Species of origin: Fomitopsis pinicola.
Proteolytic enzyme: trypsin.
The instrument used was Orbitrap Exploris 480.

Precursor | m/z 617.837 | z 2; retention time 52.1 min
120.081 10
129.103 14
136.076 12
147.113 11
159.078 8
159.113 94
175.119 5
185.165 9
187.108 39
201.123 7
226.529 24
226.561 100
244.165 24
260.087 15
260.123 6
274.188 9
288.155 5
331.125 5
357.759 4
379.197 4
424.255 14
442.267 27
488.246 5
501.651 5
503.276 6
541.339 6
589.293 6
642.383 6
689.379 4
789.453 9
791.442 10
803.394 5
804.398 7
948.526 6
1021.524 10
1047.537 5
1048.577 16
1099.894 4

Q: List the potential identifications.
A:
- SVTGTFTVPTPK - 0.99

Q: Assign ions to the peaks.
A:
- F immonium, 120.081
- y1-H2O, 129.103
- y1, 147.113
- int TG, 159.078
- a2, 159.113
- b2, 187.108
- int VT, 201.123
- y2, 244.165
- int TGT, 260.123
- b3, 288.155
- y4-H2O, 424.255
- y4, 442.267
- y5, 541.339
- y6, 642.383
- y7, 789.453
- y10, 1048.577

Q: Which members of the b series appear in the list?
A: b2 and b3.

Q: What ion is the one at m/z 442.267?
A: mz=442.267; ion=y4; description=the last 4 residues (PTPK), charge 1+

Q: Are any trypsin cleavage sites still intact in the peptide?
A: Count: 0.